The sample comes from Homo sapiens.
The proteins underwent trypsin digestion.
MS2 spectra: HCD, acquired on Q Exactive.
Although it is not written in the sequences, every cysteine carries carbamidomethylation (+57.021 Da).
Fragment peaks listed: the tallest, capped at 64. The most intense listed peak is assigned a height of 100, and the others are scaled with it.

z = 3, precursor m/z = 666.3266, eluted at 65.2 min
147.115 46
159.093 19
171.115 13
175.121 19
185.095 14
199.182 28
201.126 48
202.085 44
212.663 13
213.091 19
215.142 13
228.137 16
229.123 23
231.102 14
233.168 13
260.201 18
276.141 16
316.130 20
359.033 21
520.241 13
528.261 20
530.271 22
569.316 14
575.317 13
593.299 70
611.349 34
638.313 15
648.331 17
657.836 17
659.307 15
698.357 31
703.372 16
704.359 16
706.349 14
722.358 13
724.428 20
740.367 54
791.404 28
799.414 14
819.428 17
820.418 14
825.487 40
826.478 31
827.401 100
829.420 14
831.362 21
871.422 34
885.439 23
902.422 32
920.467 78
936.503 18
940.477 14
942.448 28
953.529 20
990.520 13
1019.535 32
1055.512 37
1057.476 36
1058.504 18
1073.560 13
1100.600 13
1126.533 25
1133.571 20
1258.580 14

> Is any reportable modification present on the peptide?
Nope.

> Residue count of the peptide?
Residue count: 17.

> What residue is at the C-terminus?
K, that is, lysine.

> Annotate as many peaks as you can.
147.115 y1 | 175.121 b3-18^2 | 520.241 y9-18^2 | 528.261 b9^2 | 569.316 b5 | 593.299 y5 | 698.357 b6 | 722.358 y6-18 | 740.367 y6 | 827.401 b7 | 871.422 y7 | 940.477 b8 | 942.448 y8 | 1055.512 b9 | 1057.476 y9 | 1126.533 b10

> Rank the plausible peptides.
{"RPLSDEELDAMFPEGYK": "secure, 99%"}

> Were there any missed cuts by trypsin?
None.